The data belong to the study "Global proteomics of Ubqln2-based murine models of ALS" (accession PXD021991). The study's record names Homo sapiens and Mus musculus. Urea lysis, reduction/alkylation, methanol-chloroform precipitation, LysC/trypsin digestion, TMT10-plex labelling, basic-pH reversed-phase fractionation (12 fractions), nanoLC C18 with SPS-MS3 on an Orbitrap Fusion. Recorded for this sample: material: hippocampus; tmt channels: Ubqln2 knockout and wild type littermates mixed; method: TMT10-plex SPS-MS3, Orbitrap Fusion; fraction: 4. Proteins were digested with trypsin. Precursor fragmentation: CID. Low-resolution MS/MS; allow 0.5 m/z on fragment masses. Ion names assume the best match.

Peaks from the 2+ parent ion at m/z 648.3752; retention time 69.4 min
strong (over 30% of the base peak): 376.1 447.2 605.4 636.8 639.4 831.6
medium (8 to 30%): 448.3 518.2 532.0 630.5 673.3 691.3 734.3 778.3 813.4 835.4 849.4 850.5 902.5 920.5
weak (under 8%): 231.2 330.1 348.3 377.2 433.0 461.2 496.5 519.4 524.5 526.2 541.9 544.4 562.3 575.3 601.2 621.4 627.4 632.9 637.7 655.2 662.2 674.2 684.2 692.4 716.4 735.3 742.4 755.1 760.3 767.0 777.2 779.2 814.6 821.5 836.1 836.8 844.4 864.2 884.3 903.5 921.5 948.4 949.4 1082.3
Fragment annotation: 376.1 y1 +K[+229.1629], 447.2 y2 +A, 518.2 y3 +A, 605.4 y4 +S, 734.3 y5 +E, 835.4 y6 +T, 948.4 y7 +L, 461.2 b4, 562.3 b5 +T, 691.3 b6 +E, 778.3 b7 +S, 849.4 b8 +A, 920.5 b9 +A, 330.1 b3-H2O, 673.3 b6-H2O, 760.3 b7-H2O, 902.5 b9-H2O, 639.4 p-H2O++, 377.2 y1 13C, 448.3 y2 13C, 519.4 y3 13C, 674.2 b6-H2O 13C, 692.4 b6 13C, 735.3 y5 13C, 779.2 b7 13C, 850.5 b8 13C, 903.5 b9-H2O 13C, 921.5 b9 13C, 949.4 y7 13C
Peptide matches: {"FTVLTESAAK[+229.1629]": 0.99}
Mods: a TMT 6/10/11-plex tag on K10 | Calculated mass: 1294.7336 Da | Error: +1.8 ppm | Explained intensity: 66% | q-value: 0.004 | Stretches of unproven order: F1-V3